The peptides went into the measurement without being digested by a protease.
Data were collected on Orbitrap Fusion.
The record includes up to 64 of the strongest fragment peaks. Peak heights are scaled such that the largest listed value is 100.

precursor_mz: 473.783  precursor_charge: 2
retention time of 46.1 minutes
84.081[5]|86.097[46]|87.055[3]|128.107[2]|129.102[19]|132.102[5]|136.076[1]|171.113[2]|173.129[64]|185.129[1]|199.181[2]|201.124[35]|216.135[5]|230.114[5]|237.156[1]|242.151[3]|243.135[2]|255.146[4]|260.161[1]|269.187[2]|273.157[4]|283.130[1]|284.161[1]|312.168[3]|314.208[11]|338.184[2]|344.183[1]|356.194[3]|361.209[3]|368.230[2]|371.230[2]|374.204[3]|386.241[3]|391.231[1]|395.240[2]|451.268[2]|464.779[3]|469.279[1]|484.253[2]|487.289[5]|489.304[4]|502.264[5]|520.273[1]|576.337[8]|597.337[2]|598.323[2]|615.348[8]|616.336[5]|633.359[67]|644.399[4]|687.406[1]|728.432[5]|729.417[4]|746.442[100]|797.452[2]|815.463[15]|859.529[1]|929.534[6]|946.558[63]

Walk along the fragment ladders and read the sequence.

Taking the precursor at m/z 473.783 with its charge of 2+, we get a neutral mass of 945.551 Da.

y ladder, starting at 19.018 for water plus a proton, read from the C-terminus:
y1 132.102: +113.084 = L/I
y2 260.161: +128.059 = Q
y3 361.209: +101.048 = T
y4 489.304: +128.095 = K
y5 576.337: +87.033 = S
y6 633.359: +57.022 = G
y7 746.442: +113.083 = L/I
y8 859.529: +113.087 = L/I
Gap between the last y ion and the whole peptide (MH+): 87.03 = S

b ladder, starting at 1.007 for a proton, read from the N-terminus:
b2 201.124: +200.117 = maybe L/I + S, or T + V; order not shown
b3 314.208: +113.084 = L/I
b4 371.230: +57.022 = G
b 687.406: +316.176 = a gap (residues unknown)
b 815.463: +128.057 = Q
Remainder from the last b ion to MH+ minus water: 113.09 = L/I

Peptide matched to the spectrum: SLIGSKTQI, computed mass 945.549 Da. The masses do not tell L from I, so that choice is not read from the ladders.

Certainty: confident
Fragment ions:
132.10: y1
260.16: y2
361.21: y3
489.30: y4
576.34: y5
633.36: y6
746.44: y7
859.53: y8
201.12: b2
314.21: b3
371.23: b4
687.41: b7
815.46: b8
242.15: y2-H2O
243.14: y2-NH3
344.18: y3-NH3
615.35: y6-H2O
616.34: y6-NH3
728.43: y7-H2O
729.42: y7-NH3
797.45: b8-H2O
173.13: a2
464.78: parent-H2O++
946.56: parent
171.11: internal IG
216.14: internal SK
230.11: internal TQ
255.15: internal GSK-H2O
273.16: internal GSK
374.20: internal GSKT
386.24: internal IGSK
84.08: Imm-K-NH3
86.10: Imm-L/I